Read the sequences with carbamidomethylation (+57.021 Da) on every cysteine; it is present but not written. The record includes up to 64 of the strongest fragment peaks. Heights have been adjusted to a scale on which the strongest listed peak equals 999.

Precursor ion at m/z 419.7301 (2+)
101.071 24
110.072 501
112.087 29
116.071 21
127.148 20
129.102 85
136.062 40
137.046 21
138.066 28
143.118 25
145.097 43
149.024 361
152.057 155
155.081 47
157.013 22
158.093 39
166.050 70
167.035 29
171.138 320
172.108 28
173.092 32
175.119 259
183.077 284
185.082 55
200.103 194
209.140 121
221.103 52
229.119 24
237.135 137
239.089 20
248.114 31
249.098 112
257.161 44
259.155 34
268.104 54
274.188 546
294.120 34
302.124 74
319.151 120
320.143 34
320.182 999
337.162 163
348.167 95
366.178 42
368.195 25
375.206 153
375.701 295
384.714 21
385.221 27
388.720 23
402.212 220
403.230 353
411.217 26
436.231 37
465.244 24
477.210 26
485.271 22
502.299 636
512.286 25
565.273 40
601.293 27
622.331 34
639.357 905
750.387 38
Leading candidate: AQHVEVR
Estimated confidence: confident
PTMs: none
Protein's organism: Burkholderia thailandensis
Precursor neutral mass: 837.446 Da
Order taken from the database: A1-Q2
Labelled peaks:
101.071 24 Q immonium
110.072 501 H immonium
112.087 29 R-NH3 immonium
116.071 21 n/a
127.148 20 n/a
129.102 85 n/a
136.062 40 n/a
137.046 21 n/a
138.066 28 n/a
143.118 25 n/a
145.097 43 n/a
149.024 361 n/a
152.057 155 n/a
155.081 47 n/a
157.013 22 n/a
158.093 39 y1-NH3
166.050 70 n/a
167.035 29 n/a
171.138 320 n/a
172.108 28 a2
173.092 32 n/a
175.119 259 y1
183.077 284 b2-NH3
185.082 55 n/a
200.103 194 b2
209.140 121 int. HV-CO
221.103 52 n/a
229.119 24 int. VE
237.135 137 int. HV
239.089 20 n/a
248.114 31 n/a
249.098 112 n/a
257.161 44 y2-NH3
259.155 34 n/a
268.104 54 n/a
274.188 546 y2
294.120 34 n/a
302.124 74 n/a
319.151 120 b3-H2O
320.143 34 n/a
320.182 999 y5++
337.162 163 b3
348.167 95 int. HVE-H2O
366.178 42 int. HVE
368.195 25 n/a
375.206 153 y6-H2O++
375.701 295 y6-NH3++
384.714 21 n/a
385.221 27 y3-H2O
388.720 23 n/a
402.212 220 n/a
403.230 353 y3
411.217 26 precursor-NH3++
436.231 37 b4
465.244 24 int. HVEV
477.210 26 n/a
485.271 22 y4-NH3
502.299 636 y4
512.286 25 n/a
565.273 40 b5
601.293 27 n/a
622.331 34 y5-NH3
639.357 905 y5
750.387 38 y6-NH3

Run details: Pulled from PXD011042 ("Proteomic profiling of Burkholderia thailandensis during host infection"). Organisms in this study: Homo sapiens and Burkholderia thailandensis. Conditions of this sample: extract: total lysate (input); fraction: gel band 9. Protease: trypsin. Acquisition instrument: Q Exactive.